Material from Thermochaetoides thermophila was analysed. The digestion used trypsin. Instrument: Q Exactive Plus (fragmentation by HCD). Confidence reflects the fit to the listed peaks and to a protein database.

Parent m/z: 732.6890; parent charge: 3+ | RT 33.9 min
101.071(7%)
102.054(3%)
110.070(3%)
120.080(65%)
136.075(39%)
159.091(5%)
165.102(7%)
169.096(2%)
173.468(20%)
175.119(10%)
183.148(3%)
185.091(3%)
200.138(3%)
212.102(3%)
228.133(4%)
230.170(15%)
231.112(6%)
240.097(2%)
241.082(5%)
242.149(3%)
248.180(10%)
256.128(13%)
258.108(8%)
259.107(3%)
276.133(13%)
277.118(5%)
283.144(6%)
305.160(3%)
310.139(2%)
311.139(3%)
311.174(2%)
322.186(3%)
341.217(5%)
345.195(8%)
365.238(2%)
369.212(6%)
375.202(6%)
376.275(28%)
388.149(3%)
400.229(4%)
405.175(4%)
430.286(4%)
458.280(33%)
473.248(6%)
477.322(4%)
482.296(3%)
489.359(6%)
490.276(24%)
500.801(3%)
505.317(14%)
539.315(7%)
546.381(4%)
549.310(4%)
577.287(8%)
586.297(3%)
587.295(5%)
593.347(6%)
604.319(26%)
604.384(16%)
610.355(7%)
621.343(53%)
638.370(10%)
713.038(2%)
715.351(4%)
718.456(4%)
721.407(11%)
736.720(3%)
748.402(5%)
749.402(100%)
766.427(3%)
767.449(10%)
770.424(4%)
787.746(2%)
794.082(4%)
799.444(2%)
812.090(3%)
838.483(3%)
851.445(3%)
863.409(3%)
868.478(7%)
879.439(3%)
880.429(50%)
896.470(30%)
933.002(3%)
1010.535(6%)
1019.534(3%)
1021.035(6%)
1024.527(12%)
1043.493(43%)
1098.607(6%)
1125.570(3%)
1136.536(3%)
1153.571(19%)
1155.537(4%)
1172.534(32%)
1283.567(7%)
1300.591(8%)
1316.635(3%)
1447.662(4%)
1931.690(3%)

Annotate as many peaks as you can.
b4 (749.40); imm. F (120.08); b3 (621.34); y7 (880.43); y8 (1043.49); imm. Y (136.08); b2 (458.28); y9 (1172.53); b5 (896.47); y5 (604.32); y4 (490.28); b7 (1153.57); intact tag (230.17); internal QF (276.13); b6 (1024.53); a4 (721.41); y1 (175.12); y10 (1300.59); internal QE (258.11); b1 (345.20); imm. Q (101.07); a5 (868.48); y10-NH3 (1283.57); y4-NH3 (473.25); internal YF-CO (283.14); a3 (593.35); y5-NH3 (587.30); internal FE (277.12); y6-H2O (715.35); a2 (430.29); y11 (1447.66); internal FQE (405.18); internal YF (311.14); b8 (1316.64); y2-NH3 (305.16); imm. E (102.05); a7 (1125.57); b7-NH3 (1136.54); internal FE-H2O (259.11); y2 (322.19); internal NP (212.10); b5-NH3 (879.44); y7-NH3 (863.41); internal PA (169.10); internal QE-H2O (240.10)

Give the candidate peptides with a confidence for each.
  [TMT6plex]-DLYQFQEYFENPAFR, probability 0.99

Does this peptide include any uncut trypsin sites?
No missed sites.

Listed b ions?
b1, b2, b3, b4, b5, b6, b7 and b8.

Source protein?
Elongator complex protein 3 (CTHT_0068790, G0SH57, Chaetomium thermophilum), residues 294 to 308.

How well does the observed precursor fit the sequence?
Taking 732.6915 as the calculated m/z, the error equals -3.4 ppm.